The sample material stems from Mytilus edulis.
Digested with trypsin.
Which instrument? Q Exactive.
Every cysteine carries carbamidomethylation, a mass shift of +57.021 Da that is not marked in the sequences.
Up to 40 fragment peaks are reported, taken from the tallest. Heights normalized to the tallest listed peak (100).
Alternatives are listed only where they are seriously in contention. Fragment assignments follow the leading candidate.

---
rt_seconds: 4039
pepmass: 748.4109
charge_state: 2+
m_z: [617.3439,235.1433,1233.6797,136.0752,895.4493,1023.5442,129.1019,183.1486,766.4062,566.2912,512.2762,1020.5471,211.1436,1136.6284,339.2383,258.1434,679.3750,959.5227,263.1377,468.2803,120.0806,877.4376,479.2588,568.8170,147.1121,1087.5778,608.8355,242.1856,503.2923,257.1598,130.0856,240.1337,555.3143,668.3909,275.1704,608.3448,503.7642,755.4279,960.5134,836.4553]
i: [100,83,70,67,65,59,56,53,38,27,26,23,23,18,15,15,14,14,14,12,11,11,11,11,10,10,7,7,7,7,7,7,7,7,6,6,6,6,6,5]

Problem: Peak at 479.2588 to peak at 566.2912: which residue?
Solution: The peaks are 87.0324 apart, matching serine (S) with residue mass 87.0320.

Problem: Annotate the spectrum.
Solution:
- imm F, 120.08
- y_1-H2O, 129.10
- y_1-NH3, 130.09
- imm Y, 136.08
- y_1, 147.11
- int. PL-CO, 183.15
- int. PL, 211.14
- a_2, 235.14
- int. LK, 242.19
- y_2-H2O, 257.16
- y_2-NH3, 258.14
- b_2, 263.14
- y_2, 275.17
- int. PLK, 339.24
- int. PLKE, 468.28
- y_4, 479.26
- y_9-NH3++, 503.76
- y_9++, 512.28
- int. PLKES, 555.31
- y_5, 566.29
- y_10++, 568.82
- y_11-NH3++, 608.84
- y_11++, 617.34
- int. PLKESI, 668.39
- y_6, 679.38
- y_7, 766.41
- y_8-H2O, 877.44
- y_8, 895.45
- y_9, 1023.54
- y_10, 1136.63
- y_11, 1233.68

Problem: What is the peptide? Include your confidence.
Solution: YVPLKESISGFQK (99%)

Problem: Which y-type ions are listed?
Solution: y1, y2, y4, y5, y6, y7, y8, y9, y10 and y11.

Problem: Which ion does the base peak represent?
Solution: For m/z 617.3439, the assignment is y_11++: the last 11 residues (PLKESISGFQK), charge 2+.